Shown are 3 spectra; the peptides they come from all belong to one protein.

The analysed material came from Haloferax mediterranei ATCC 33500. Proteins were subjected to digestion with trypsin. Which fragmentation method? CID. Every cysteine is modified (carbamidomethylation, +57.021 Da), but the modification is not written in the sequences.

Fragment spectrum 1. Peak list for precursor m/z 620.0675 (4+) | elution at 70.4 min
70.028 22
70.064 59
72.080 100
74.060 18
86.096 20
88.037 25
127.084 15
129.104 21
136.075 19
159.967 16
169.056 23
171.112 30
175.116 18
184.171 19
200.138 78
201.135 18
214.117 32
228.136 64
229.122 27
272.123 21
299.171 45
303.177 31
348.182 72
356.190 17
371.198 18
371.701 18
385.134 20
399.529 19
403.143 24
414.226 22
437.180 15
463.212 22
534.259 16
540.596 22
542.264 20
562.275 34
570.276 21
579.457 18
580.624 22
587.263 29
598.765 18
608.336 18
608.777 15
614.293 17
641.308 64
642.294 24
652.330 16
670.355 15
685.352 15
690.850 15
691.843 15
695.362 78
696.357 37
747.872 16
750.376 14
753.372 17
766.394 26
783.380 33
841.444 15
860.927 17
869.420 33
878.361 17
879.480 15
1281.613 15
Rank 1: NLAGVDVATAANVSAEDLAPGTHAGR
P(correct): 99%
Fragment annotation: imm(P) = 70.064; imm(V) = 72.080; imm(T) = 74.060; imm(L/I) = 86.096; int VA = 171.112; y1 = 175.116; a2 = 200.138; int NV = 214.117; b2 = 228.136; int GVD = 272.123; b3 = 299.171; y3 = 303.177; y7²⁺ = 348.182; b4 = 356.190; int SAED = 403.143; y11²⁺ = 562.275; y13²⁺ = 641.308; b7-NH3 = 652.330; y14²⁺ = 690.850; y7 = 695.362; y15²⁺ = 747.872; y8 = 766.394; y16²⁺ = 783.380; b9 = 841.444; y18-NH3²⁺ = 860.927; y18²⁺ = 869.420; y9 = 879.480; y13 = 1281.613

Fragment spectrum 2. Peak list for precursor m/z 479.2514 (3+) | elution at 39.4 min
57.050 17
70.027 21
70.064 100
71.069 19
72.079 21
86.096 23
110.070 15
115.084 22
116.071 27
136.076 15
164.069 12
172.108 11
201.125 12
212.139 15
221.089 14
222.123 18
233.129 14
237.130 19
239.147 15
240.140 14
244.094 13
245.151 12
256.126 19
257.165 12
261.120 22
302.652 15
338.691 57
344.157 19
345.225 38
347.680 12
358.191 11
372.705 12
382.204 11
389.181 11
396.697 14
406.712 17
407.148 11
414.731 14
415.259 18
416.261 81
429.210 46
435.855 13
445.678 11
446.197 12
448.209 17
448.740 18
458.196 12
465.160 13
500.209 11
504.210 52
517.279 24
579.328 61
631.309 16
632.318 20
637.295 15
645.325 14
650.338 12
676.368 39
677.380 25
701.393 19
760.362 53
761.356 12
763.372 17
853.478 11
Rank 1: KQPYGADPYAGLR
P(correct): 99%
Fragment annotation: imm(P) = 70.064; imm(P) iso1 = 71.069; imm(L/I) = 86.096; imm(Y) = 136.076; b2-H2O = 239.147; int GAD = 244.094; b2 = 257.165; y6²⁺ = 338.691; y3 = 345.225; int QPY = 389.181; y4 = 416.261; b8²⁺ = 429.210; int PYGAD = 504.210; b4 = 517.279; y5 = 579.328; b12²⁺ = 631.309; b6 = 645.325; y6 = 676.368; b7 = 760.362

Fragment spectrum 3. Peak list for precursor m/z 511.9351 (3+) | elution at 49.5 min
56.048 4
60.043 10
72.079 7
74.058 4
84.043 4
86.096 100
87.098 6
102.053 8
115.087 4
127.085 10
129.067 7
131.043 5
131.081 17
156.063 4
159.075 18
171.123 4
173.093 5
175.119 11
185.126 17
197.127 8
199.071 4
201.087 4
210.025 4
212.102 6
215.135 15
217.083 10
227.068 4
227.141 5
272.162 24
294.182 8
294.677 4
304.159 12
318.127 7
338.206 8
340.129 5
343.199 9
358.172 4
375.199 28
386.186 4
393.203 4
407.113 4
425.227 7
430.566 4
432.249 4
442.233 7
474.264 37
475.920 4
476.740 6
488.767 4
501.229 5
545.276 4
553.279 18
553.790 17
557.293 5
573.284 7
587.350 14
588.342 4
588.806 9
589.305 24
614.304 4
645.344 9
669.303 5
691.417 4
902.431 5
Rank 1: SALAATTDSELVAER
P(correct): 90%
Fragment annotation: a1 = 60.043; imm(V) = 72.079; imm(L/I) = 86.096; imm(L/I) iso1 = 87.098; imm(E) = 102.053; a2 = 131.081; b2 = 159.075; int AT = 173.093; y1 = 175.119; int TD-H2O = 199.071; int AE = 201.087; int TD = 217.083; b3 = 272.162; y5²⁺ = 294.182; y2 = 304.159; int TTD = 318.127; b4 = 343.199; y3-NH3 = 358.172; y3 = 375.199; y4 = 474.264; y5 = 587.350

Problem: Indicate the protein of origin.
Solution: Large ribosomal subunit protein uL4 (rpl4LP, I3R7Q8).

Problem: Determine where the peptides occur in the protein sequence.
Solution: KQPYGADPYAGLR (43-55), SALAATTDSELVAER (113-127), NLAGVDVATAANVSAEDLAPGTHAGR (208-233).

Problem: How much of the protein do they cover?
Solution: The sequence coverage is 54 of 248 residues, equal to 22%.